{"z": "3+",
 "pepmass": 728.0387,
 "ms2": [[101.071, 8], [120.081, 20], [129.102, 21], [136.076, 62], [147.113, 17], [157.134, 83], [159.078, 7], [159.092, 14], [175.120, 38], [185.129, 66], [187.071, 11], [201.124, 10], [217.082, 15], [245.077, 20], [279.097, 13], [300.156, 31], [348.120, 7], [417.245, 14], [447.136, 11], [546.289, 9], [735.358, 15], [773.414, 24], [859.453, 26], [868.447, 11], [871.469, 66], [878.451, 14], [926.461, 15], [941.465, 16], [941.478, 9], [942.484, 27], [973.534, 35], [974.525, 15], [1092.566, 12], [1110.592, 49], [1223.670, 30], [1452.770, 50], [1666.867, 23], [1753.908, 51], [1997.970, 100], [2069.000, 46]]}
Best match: LADESDVTQLHTVQVELER
Confidence in the match: 99%
Chemical formula: C92H152N26O35 | Error: +1.3 ppm | Explained intensity: 68% | Bonds covered: 13 of 18 | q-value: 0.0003 | From protein: PSP1 C-terminal domain-containing protein (Tb10.6k15.0380, Q389Y5) | Location: 366-384 | Neutral mass: 2181.094 Da | Residues the ladder does not order: D6-V7, T8-Q9, T12-V13, Q14-V15, L17-E18
Assigned peaks: y(1) +R (175.12), y(3) +LE (417.25), y(4) +E (546.29), y(6) +QV (773.41), y(8) +TV (973.53), y(9) +H (1110.59), y(10) +L (1223.67), y(12) +TQ (1452.77), y(14) +DV (1666.87), y(15) +S (1753.91), y(17) +DE (1997.97), y(18) +A (2069.00), b(2) +LA (185.13), b(3) +D (300.16), y(9)-H2O (1092.57), y(15)-H2O^2 (868.45), a(2) (157.13), int AD-CO (159.08), int AD (187.07), int VT (201.12), int ES (217.08), int DE (245.08), int DESD (447.14), immonium Q (101.07)

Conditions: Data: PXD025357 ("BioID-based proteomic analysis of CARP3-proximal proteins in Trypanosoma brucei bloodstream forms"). Sample species: Trypanosoma brucei. Experimental condition: material: cells; time: bloodstream form. The peptides come from proteins digested with trypsin. Spectrometer: Q Exactive. Fragments with a clear isotope pattern were recalculated as singly charged ions.